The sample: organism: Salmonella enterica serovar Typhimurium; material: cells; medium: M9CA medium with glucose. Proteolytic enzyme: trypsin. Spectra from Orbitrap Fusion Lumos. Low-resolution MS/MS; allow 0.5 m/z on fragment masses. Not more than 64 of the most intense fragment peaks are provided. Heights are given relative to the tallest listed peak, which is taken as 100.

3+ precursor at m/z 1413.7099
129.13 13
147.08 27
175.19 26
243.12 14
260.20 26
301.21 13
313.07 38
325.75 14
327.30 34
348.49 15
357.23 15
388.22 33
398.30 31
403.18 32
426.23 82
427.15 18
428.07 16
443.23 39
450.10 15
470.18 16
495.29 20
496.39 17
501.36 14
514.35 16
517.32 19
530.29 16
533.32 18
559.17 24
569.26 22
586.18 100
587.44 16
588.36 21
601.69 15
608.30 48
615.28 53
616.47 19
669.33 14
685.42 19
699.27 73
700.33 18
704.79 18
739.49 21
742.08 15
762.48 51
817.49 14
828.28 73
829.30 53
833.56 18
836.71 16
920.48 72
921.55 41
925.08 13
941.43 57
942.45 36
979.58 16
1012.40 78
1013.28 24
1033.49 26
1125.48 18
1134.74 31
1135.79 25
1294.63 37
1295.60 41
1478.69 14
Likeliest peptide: [Gln->pyro-Glu]-QSNLC[Carbamidomethyl]LEIALPTKPLNDVNDENGEIALC[Carbamidomethyl]TLSAFNLGAIK
How sure: confident, 99%
Competing matches: none found
PTMs: cyclisation to pyroglutamate on the N-terminus, carbamidomethylation on C5 and carbamidomethylation on C28
Monoisotopic mass: 4238.1239 Da
Bonds covered: 19 of 38
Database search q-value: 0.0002
Stretches of unproven order: Q1-N3, L10-I25, A26-L27, G36-A37
Peak identities:
| m/z | ion |
|---|---|
| 129.13 | y1-H2O |
| 147.08 | y1 |
| 243.12 | y2-NH3 |
| 260.20 | y2 |
| 313.07 | b3 |
| 388.22 | y4 |
| 426.23 | b4 |
| 427.15 | b4 iso1 |
| 501.36 | y5 |
| 517.32 | y10^2 |
| 586.18 | b5 |
| 615.28 | y6 |
| 616.47 | y6 iso1 |
| 699.27 | b6 |
| 700.33 | b6 iso1 |
| 762.48 | y7 |
| 828.28 | b7 |
| 833.56 | y8 |
| 920.48 | y9 |
| 921.55 | y9 iso1 |
| 941.43 | b8 |
| 942.45 | b8 iso1 |
| 1012.40 | b9 |
| 1013.28 | b9 iso1 |
| 1033.49 | y10 |
| 1125.48 | b10 or y21^2 |
| 1134.74 | y11 |
| 1135.79 | y11 iso1 |
| 1294.63 | y12 |
| 1295.60 | a12 |
| 1478.69 | y14 |